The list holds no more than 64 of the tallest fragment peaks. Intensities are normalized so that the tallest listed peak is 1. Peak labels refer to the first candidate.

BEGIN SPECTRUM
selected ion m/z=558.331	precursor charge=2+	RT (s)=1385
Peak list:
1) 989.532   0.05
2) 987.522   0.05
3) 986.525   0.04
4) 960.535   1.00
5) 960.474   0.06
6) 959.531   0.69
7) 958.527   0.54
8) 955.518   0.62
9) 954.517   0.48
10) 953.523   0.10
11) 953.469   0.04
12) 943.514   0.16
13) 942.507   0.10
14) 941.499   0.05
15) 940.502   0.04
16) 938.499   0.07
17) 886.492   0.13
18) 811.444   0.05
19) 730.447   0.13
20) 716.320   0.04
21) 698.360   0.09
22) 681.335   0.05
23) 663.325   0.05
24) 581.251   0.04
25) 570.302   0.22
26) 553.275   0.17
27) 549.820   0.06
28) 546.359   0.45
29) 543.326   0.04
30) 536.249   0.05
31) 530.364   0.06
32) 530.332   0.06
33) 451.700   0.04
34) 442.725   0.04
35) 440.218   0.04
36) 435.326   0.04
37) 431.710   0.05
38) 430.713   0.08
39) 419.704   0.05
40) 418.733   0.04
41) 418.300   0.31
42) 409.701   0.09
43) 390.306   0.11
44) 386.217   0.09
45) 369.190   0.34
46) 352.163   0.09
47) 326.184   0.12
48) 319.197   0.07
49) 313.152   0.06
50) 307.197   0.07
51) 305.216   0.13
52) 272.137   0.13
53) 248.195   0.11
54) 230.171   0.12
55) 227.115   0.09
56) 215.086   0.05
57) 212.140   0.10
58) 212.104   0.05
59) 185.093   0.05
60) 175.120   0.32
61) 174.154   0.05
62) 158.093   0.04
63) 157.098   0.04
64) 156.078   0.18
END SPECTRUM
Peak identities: 175.120 [y1 +R] | 386.217 [y3 +PN] | 570.302 [y5 +PS] | 698.360 [y6 +Q] | 418.300 [b1 +(+304.21)-L] | 546.359 [b2 +Q] | 730.447 [b4 +PS] | 158.093 [y1-NH3] | 272.137 [y2-NH3] | 369.190 [y3-NH3] | 553.275 [y5-NH3] | 681.335 [y6-NH3] | 390.306 [a1] | 549.820 [precursor-NH3 2+] | 313.152 [internal-QPS] | 305.216 [tag ion]
Best match: (+304.21)-LQPSPNR
Assignment confidence: 0.80
Alternatives: none of these (0.20)
Observed mass: 1114.647 Da

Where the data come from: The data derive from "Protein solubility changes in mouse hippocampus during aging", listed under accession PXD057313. The analysed material came from Mus musculus. Proteins were subjected to digestion with trypsin. The instrument in this experiment was Orbitrap Exploris 480; ions were fragmented by HCD.